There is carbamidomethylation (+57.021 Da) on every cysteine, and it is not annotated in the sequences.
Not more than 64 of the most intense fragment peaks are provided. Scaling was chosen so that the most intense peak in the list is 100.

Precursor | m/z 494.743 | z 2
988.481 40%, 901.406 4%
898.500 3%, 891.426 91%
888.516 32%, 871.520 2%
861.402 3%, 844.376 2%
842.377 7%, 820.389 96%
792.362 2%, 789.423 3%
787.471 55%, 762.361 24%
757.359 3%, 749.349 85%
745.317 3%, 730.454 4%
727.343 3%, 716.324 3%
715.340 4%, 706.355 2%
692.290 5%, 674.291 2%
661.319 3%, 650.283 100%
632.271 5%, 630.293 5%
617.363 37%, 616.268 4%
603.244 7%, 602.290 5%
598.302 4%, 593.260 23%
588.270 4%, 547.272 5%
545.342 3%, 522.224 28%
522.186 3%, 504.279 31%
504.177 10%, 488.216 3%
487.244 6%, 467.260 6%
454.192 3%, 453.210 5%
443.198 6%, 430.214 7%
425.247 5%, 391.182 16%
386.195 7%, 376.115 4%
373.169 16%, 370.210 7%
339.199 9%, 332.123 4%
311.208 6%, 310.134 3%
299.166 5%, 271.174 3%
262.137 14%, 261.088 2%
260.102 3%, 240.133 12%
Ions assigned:
262.137,y2+
391.182,y3+
522.224,y4+
593.260,y5+
650.283,y6+
749.349,y7+
820.389,y8+
891.426,y9+
240.133,b3+
339.199,b4+
467.260,b6+
598.302,b7+
727.343,b8+
842.377,b9+
373.169,y3-H2O+
632.271,y6-H2O+
311.208,a4+
988.481,precursor+
261.088,internal-ME
376.115,internal-MED
Possible sequences: {"PAAVGAMEDK": "very strong, 99%"}
Theoretical neutral mass: 987.4695 Da
Share of listed intensity explained: 62%
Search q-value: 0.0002
Protein match: Testin (TES, Q9UGI8)
Location: 216-225
Taxon: Homo sapiens
Residues whose order the peaks leave open: none

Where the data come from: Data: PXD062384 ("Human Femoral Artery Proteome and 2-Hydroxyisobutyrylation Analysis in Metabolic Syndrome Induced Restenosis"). Source species: Homo sapiens. Proteins were subjected to digestion with trypsin. Recorded on timsTOF Pro. Multiply charged fragments may be listed at their singly charged m/z, since the data were charge-deconvoluted.